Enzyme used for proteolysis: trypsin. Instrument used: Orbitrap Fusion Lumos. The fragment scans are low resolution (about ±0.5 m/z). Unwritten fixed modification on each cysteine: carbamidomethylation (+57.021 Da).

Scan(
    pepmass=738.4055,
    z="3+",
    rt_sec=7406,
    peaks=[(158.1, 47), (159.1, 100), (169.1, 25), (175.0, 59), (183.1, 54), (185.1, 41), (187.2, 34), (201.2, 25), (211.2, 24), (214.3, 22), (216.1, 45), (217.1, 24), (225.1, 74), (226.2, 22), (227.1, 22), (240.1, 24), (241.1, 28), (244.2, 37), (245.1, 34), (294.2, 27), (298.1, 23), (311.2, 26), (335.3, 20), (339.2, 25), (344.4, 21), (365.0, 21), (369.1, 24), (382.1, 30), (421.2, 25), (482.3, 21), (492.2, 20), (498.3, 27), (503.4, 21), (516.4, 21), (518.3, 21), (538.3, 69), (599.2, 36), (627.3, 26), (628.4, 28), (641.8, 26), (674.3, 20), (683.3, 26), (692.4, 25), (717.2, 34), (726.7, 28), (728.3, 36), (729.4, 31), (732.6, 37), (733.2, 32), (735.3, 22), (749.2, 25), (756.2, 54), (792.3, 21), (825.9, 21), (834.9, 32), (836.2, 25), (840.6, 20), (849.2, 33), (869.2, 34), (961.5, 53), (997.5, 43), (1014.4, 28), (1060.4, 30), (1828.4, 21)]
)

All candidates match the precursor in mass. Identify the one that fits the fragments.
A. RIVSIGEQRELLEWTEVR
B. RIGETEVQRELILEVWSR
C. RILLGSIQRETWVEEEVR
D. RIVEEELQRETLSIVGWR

Answer: D

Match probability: 99%
Assigned peaks: 159.1 immonium W, 175.0 y1, 185.1 b3++, 369.1 b3, 599.2 b15+++ or a5, 627.3 b5, 641.8 b10++, 683.3 b11-H2O++, 692.4 b11++, 717.2 y6, 732.6 p-H2O+++, 749.2 b12++, 756.2 b6, 792.3 b13++, 849.2 b14++, 869.2 b7, 997.5 b8, 1060.4 y9